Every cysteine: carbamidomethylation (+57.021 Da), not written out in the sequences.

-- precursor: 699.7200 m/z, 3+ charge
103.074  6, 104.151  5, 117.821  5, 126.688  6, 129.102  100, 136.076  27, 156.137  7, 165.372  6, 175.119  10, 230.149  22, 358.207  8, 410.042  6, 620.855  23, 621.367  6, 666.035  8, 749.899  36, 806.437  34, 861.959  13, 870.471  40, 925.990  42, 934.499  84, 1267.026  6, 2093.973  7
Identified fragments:
175.12	y1
230.15	b2
358.21	b3
620.86	y10++
666.04	y16+++
749.90	y12++
806.44	y13++
861.96	y14-NH3++
870.47	y14++
925.99	y15-NH3++
934.50	y15++
Candidate sequences:
- TKQQIEEQRVQVQVVER (0.90)
Modifications: none; Precursor mass error: +2.1 ppm; Intensity explained: 63%; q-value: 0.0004; Residues the ladder does not order: Q8-E16

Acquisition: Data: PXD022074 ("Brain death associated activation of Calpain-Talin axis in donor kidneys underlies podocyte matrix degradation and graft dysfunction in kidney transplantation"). Source species: Homo sapiens. Experimental condition: run type: fraction series; material: kidney cortex biopsy, pooled; fraction: gel slice 14. Protease: trypsin. Instrument of acquisition: Q Exactive HF.